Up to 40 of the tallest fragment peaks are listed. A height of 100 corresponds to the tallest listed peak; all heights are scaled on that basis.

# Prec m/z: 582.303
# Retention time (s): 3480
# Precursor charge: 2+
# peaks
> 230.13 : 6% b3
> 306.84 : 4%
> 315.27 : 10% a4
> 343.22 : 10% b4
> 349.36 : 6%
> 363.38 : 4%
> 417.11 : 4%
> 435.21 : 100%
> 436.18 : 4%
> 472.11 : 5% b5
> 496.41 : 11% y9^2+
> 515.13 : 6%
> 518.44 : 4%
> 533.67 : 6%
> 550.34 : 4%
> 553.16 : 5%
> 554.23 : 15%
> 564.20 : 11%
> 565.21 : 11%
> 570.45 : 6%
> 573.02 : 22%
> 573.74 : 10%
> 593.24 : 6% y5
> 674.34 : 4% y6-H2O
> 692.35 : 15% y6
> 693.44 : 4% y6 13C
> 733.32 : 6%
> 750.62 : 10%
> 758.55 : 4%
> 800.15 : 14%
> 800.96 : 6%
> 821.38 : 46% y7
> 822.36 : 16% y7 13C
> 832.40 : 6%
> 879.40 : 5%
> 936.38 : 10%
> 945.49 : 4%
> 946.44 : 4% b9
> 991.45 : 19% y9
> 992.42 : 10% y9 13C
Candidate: TAGIEVM(+15.99)DIAK (prob. 99%)
Modified residues: oxidation on M7 | Chemical formula: C49H86N12O18S | Calculated mass: 1162.5904 Da | Explained intensity: 37% | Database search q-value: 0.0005 | Precursor neutral mass: 1162.591 Da

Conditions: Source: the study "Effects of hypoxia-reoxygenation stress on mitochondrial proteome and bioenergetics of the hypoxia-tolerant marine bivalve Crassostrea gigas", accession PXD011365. Source organism: Magallana gigas. The study asks how hypoxia-reoxygenation stress changes mitochondrial function and the mitochondrial proteome and phosphoproteome of the hypoxia-tolerant Pacific oyster. Gill mitochondria from oysters exposed to normoxia (control), 24 h hypoxia, or hypoxia followed by 1 h reoxygenation were analysed. Total mitochondrial proteome (n=3 per condition) and phosphoprotein-enriched fractions (n=5 per condition) were measured. Conditions of this sample: material: gill mitochondria; extract: phosphoprotein-enriched mitochondrial proteins. Digestion: trypsin. The experiment used CID for fragmentation. The fragment scans are low resolution (about ±0.5 m/z).